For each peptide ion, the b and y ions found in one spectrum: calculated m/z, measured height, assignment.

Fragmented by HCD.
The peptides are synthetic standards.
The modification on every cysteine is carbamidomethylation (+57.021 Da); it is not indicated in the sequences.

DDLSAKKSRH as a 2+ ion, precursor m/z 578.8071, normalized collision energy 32
156.077:100 [y1+]
231.061:13 [b2+]
344.145:13 [b3+]
399.210:19 [y3+]
407.238:21 [y7++]
463.780:57 [y8++]
501.272:16 [b9++]
521.294:27 [y9++]
527.305:30 [y4+]
655.400:13 [y5+]
726.437:11 [y6+]
813.469:30 [y7+]

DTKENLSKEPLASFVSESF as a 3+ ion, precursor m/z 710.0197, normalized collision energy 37
166.086:100 [y1+]
217.082:21 [b2+]
253.118:63 [y2+]
345.177:4 [b3+]
474.219:6 [b4+]
523.262:4 [b9++]
571.788:5 [b10++]
588.262:5 [b5+]
628.330:4 [b11++]
663.849:7 [b12++]
701.346:11 [b6+]
707.365:5 [b13++]
780.899:4 [b14++]
788.378:6 [b7+]
1045.516:7 [b9+]

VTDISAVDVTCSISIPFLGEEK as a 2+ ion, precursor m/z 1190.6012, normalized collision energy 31
201.123:7 [b2+]
316.150:18 [b3+]
429.234:4 [b4+]
462.219:18 [y4+]
575.304:14 [y5+]
587.304:12 [b6+]
686.372:5 [b7+]
801.399:13 [b8+]
819.425:100 [y7+]
932.509:6 [y8+]
1001.515:4 [b10+]
1019.541:14 [y9+]
1219.657:5 [y11+]
1379.688:5 [y12+]
1480.735:4 [y13+]
1694.831:5 [y15+]

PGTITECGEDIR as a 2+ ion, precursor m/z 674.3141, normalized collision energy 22
155.081:4 [b2+]
175.119:6 [y1+]
256.129:13 [b3+]
288.203:100 [y2+]
369.213:21 [b4+]
403.230:4 [y3+]
470.261:5 [b5+]
589.294:19 [y5+]
597.277:6 [y10++]
599.304:13 [b6+]
749.325:28 [y6+]
878.367:29 [y7+]
945.398:4 [b9+]
979.415:66 [y8+]
1060.425:86 [b10+]
1092.499:15 [y9+]
1193.547:6 [y10+]
1250.568:6 [y11+]

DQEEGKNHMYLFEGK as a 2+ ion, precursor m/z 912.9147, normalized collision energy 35
147.113:29 [y1+]
204.134:100 [y2+]
244.093:80 [b2+]
333.177:41 [y3+]
373.135:29 [b3+]
444.220:7 [y7++]
469.702:21 [b8++]
480.245:72 [y4+]
502.178:7 [b4+]
535.222:13 [b9++]
593.329:33 [y5+]
616.754:14 [b10++]
662.329:7 [y11++]
673.296:10 [b11++]
726.851:8 [y12++]
756.393:28 [y6+]
801.337:13 [b7+]
887.433:20 [y7+]
938.396:21 [b8+]
1024.492:15 [y8+]
1138.535:10 [y9+]
1232.500:15 [b10+]
1345.584:10 [b11+]